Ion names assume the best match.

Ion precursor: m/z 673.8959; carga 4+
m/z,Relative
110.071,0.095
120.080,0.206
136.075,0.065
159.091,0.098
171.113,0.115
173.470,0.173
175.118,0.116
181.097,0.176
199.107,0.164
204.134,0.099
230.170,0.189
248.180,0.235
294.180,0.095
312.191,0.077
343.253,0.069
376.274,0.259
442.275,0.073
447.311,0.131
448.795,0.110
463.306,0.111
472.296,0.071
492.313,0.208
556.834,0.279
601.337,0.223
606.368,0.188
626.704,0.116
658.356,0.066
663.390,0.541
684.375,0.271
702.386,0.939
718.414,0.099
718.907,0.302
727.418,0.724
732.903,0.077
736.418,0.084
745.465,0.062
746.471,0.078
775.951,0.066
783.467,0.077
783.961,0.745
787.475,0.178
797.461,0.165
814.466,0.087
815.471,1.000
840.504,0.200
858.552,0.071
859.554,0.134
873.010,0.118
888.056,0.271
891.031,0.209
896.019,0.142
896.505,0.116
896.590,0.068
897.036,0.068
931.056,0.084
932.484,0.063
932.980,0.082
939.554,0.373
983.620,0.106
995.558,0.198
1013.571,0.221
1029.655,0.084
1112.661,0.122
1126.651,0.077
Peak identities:
ion	m/z
y1 +R	175.118
y4 +PAV	442.275
y6 +PK(tmt)	896.590
y6 2+	448.795
y7 +S	983.620
y7 2+	492.313
y8 +E	1112.661
y8 2+	556.834
y9 2+ +V	606.368
y10 2+ +N	663.390
y11 2+ +Q	727.418
y12 2+ +L	783.961
y13 2+ +I	840.504
y14 2+ +T	891.031
y15 2+ +P	939.554
y15 3+	626.704
b1 +(tmt)-L	343.253
b2 +E	472.296
b3 +E	601.337
b4 +T	702.386
b5 +L	815.471
b7 +PT	1013.571
b8 +I	1126.651
y11-H2O 2+	718.414
y11-NH3 2+	718.907
b4-H2O	684.375
b5-H2O	797.461
b7-H2O	995.558
a5	787.475
internal AV	171.113
internal PT-H2O	181.097
internal PT	199.107
internal TLP-H2O	294.180
internal TLP	312.191
whole tag	230.170
Sequence: (tmt)-LEETLPTILQNVESPK(tmt)PAVR
How sure: near certain
Molecular formula: C115[13C]8H208N28[15N]2O36 | Calculated mass: 2691.5577 Da | Mass error: -1.2 ppm | Explained intensity: 73% | Cleavages seen: 16 of 19 | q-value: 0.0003 | Source protein: Ribosomal protein L19 (CTHT_0047080, G0S9T3) | Observed mass: 2691.554 Da | Order taken from the database: P15-K16, P17-V19

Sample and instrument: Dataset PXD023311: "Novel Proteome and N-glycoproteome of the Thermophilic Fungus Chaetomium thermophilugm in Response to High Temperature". Sample: Thermochaetoides thermophila. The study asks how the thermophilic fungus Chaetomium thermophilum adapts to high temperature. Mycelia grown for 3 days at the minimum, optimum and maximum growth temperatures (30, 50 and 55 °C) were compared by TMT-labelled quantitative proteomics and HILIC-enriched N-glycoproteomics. Sample conditions: strain: CGMCC 3.17990; material: mycelium; medium: CCM medium; time: 3 days growth; temperature: 30, 50 and 55 °C mixed in one TMT set; fraction: 13. Proteolytic enzyme: trypsin. Data were collected with HCD fragmentation on Q Exactive Plus.